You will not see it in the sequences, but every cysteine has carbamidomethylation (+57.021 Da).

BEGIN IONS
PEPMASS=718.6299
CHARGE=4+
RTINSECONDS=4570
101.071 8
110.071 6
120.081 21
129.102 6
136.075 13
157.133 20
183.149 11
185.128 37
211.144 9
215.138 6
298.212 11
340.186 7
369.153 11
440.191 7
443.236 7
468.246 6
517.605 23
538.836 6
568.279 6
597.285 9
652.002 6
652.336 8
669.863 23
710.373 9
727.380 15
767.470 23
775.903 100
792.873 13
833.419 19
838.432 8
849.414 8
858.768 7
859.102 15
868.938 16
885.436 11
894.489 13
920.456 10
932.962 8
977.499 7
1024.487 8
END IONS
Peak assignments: y(5) = 443.24 | y(14)^2 = 669.86 | y(15)^2 = 727.38 | y(16)^2 = 775.90 | y(16)^3 = 517.61 | y(17)^2 = 833.42 | y(18)^2 = 868.94 | y(19)^2 = 932.96 | y(25)^3 = 858.77 | b(2) = 185.13 | b(3) = 298.21 | b(8) = 894.49 | a(2) = 157.13 | int(LP-CO) = 183.15 | int(LP) = 211.14 | int(PLE) = 340.19 | int(PLEQ) = 468.25 | int(PLEQE) = 597.29 | int(PLEQEL) = 710.37 | imm. Q = 101.07 | y(25)^3 13C = 859.10
Top candidate: ALLPLEQELQADPDSGRPLQGSLGPGGR
ID confidence: high
PTMs: none
Formula: C123H203N37O42
Precursor mass error: +0.6 ppm
Cleavages seen: 10 of 27
Species: Homo sapiens
Measured neutral mass: 2870.490 Da

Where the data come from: The sample comes from Homo sapiens. Conditions of this sample: extract: whole proteome; method: triplex SILAC (light/medium/heavy), basic reversed-phase fractionation, Q Exactive; silac mix: light lenalidomide 1 uM, medium lenalidomide 10 uM, heavy DMSO; fraction: 08. The protein sample was treated with trypsin for digestion. Acquired with HCD fragmentation.